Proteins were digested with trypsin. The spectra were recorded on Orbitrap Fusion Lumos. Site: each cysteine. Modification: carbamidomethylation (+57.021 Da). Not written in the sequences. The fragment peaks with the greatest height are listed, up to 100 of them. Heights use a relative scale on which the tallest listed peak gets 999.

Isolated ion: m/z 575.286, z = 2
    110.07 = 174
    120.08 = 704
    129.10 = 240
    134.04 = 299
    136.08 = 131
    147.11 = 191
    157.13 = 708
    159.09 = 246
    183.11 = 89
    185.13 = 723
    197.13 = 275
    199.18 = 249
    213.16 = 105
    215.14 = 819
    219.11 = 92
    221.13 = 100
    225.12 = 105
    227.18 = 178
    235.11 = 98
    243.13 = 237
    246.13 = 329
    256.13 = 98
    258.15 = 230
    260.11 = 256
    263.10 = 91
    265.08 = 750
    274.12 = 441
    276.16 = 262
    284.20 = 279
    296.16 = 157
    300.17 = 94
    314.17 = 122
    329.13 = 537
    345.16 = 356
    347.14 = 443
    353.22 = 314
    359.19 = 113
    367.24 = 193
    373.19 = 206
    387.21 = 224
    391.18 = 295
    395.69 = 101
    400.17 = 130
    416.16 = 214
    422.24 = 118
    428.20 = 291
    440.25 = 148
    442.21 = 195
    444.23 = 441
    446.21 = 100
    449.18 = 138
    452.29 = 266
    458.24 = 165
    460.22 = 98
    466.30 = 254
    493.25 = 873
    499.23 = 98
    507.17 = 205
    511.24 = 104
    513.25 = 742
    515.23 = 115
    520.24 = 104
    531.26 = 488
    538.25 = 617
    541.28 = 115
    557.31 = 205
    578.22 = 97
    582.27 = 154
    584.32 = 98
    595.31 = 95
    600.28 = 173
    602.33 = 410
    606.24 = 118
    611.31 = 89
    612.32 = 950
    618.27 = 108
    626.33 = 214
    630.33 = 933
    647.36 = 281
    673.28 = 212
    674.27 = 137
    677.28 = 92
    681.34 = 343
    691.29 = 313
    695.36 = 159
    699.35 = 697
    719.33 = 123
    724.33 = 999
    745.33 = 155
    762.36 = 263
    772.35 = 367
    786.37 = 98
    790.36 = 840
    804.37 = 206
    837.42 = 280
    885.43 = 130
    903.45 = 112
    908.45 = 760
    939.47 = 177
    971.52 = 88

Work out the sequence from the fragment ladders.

Converting the precursor at m/z 575.286 (2+) to neutral mass gives 1148.557 Da.

For the b series, read from the N-terminus and start from a proton (1.007):
b2 185.13: +184.12 = a gap that may be A + L/I (this step gives no order)
b3 284.20: +99.07 = V
b4 444.23: +160.03 = C(+57.02)
b5 531.26: +87.03 = S
b6 630.33: +99.07 = V
b7 790.36: +160.03 = C(+57.02)
b8 903.45: +113.09 = L/I
Final b -> MH+ less water: 228.10 = a gap that may be D + L/I, or E + V, or M + P, or N + N (this step gives no order)

So far the sequence reads <gap 184.12>VCSVCL<gap 228.10>, with masses in place of the unread parts. Mass does not tell L from I, so L stands for either.

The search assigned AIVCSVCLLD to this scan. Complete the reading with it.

AI accounts for the 184.12 gap (calc. 184.121).
LD accounts for the 228.10 gap (calc. 228.111).
The whole peptide comes to 1148.557 Da, against 1148.557 measured.

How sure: very strong, 99%
Ions assigned: 134.04 = y1, 157.13 = a2, 185.13 = b2, 284.20 = b3, 329.13 = int(VCS-18), 347.14 = int(VCS), 373.19 = int(IVC), 387.21 = int(CLL), 444.23 = b4, 446.21 = int(VCSV), 460.22 = int(IVCS), 507.17 = int(CSVC), 513.25 = b5-18, 520.24 = y4, 531.26 = b5, 602.33 = a6, 612.32 = b6-18, 630.33 = b6, 762.36 = a7, 772.35 = b7-18, 790.36 = b7, 885.43 = b8-18, 903.45 = b8